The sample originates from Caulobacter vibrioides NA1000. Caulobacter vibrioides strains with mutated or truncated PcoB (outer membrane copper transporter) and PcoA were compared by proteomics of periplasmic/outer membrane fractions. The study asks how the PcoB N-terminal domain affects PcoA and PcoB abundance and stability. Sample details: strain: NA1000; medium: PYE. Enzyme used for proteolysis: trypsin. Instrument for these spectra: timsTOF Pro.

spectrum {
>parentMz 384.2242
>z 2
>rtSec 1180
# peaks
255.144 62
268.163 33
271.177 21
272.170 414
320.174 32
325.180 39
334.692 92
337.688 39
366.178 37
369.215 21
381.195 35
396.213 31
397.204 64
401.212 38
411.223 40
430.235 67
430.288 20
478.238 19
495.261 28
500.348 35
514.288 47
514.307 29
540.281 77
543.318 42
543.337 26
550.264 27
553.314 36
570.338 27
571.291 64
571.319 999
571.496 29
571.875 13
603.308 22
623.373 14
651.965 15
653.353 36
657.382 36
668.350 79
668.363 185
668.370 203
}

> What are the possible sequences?
VPGLEPR - 99%

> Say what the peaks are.
255.14 = y2-NH3 | 268.16 = internal PGL | 272.17 = y2 | 334.69 = y6^2 | 397.20 = internal PGLE | 401.21 = y3 | 514.31 = y4 | 553.31 = y5-H2O | 571.32 = y5 | 668.37 = y6

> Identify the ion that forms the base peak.
m/z 571.319 represents y5, namely the last 5 residues (GLEPR), charge 1+.

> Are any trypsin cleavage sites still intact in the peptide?
None present.

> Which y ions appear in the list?
y2, y3, y4, y5 and y6.

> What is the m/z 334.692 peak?
The ion at m/z 334.692 is y6^2, corresponding to the last 6 residues (PGLEPR), charge 2+.